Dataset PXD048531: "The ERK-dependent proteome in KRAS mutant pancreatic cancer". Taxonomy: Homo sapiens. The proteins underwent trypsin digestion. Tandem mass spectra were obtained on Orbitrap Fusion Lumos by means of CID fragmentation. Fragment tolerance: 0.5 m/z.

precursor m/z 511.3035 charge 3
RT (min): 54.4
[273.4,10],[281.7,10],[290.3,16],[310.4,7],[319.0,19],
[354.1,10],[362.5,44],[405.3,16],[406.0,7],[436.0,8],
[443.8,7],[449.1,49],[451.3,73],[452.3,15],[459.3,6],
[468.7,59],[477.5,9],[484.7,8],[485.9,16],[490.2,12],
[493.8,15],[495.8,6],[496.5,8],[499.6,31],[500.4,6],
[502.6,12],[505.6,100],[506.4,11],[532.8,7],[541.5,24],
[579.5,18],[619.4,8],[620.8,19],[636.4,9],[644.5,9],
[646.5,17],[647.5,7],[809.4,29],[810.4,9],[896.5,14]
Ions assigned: 505.6 is prec-H2O+++; 451.3 is y_1+; 468.7 is b_6-H2O++; 449.1 is b_5++; 362.5 is y_4++; 809.4 is b_4+; 541.5 is b_7++; 319.0 is y_3++; 579.5 is y_2+; 646.5 is b_3+; 405.3 is b_4++; 290.3 is y_2++; 452.3 is y_1+ isotope; 896.5 is b_5+; 636.4 is y_3+; 810.4 is b_4+ isotope; 477.5 is b_6++; 619.4 is y_3-NH3+; 443.8 is y_5++; 647.5 is b_3+ isotope
Proposed peptide: [TMTpro]-VEIYSGQK[TMTpro]
Certainty: 0.99
Other candidates: -
Chemical formula: C57[13C]14H116N12[15N]4O20 | Calculated mass: 1530.8903 Da | Precursor mass error: -1.1 ppm | Matched intensity: 71% | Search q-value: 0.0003 | Protein: Protein zwilch homolog (ZWILCH, Q9H900) | Order taken from the database: V1-I3